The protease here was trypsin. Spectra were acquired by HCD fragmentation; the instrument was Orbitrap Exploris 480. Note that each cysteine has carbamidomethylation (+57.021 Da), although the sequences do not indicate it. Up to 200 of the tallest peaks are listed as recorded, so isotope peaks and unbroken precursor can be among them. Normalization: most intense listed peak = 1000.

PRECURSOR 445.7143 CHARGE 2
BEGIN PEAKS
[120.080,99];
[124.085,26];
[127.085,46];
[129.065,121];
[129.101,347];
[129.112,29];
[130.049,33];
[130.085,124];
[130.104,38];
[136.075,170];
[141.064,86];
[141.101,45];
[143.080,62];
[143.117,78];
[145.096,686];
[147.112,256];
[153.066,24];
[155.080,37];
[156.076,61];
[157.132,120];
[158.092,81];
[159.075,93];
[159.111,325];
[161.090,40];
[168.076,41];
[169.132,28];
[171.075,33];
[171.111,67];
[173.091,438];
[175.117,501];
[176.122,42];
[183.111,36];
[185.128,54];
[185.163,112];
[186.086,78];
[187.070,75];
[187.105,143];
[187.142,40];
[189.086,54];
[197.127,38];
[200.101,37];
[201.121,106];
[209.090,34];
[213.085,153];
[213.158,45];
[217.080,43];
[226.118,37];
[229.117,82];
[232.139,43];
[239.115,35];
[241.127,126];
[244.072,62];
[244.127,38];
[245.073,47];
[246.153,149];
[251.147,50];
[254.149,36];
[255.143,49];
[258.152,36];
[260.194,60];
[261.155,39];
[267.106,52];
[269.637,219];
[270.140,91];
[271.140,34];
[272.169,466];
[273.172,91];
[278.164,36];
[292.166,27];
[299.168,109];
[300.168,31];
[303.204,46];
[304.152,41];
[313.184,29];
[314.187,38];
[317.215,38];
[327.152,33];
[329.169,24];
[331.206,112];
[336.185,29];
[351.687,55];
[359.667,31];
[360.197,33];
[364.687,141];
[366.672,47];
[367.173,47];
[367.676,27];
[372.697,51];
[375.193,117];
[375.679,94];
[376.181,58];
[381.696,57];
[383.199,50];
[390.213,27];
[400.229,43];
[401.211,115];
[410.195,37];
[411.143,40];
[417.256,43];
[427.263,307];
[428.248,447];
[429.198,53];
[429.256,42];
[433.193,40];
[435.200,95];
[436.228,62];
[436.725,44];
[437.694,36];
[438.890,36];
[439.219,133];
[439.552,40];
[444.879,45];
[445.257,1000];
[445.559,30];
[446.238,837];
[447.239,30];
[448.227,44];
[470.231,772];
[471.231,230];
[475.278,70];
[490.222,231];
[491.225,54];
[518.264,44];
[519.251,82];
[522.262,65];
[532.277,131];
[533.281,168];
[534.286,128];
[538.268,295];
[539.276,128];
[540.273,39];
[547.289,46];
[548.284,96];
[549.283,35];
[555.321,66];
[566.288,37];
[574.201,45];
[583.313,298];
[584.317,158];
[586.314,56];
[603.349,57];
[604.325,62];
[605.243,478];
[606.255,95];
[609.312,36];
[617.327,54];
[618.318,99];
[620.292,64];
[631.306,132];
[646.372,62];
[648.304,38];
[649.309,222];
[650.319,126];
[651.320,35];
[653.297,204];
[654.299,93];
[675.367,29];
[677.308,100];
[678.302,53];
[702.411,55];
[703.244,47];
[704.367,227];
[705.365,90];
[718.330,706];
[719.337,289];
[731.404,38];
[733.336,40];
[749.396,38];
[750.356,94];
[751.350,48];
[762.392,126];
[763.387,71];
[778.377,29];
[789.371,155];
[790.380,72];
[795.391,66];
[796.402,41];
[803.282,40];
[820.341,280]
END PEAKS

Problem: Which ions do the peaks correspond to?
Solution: 175.12 (y1), 246.15 (y2), 375.19 (y3), 490.22 (y4), 605.24 (y5), 718.33 (y6), 359.67 (y6++), 789.37 (y7), 173.09 (b2), 401.21 (b4), 158.09 (y1-NH3), 155.08 (b2-H2O), 383.20 (b4-H2O), 145.10 (a2), 129.11 (imm(R)), 176.12 (y1 isotope), 491.23 (y4 isotope), 719.34 (y6 isotope), 790.38 (y7 isotope)

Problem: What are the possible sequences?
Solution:
1. TALDDEAR | confident, 99%

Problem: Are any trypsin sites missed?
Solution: No missed sites.

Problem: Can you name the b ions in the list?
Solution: b2 and b4.

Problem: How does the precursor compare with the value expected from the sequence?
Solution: m/z calculated: 445.7143. Resulting error: -0.1 ppm.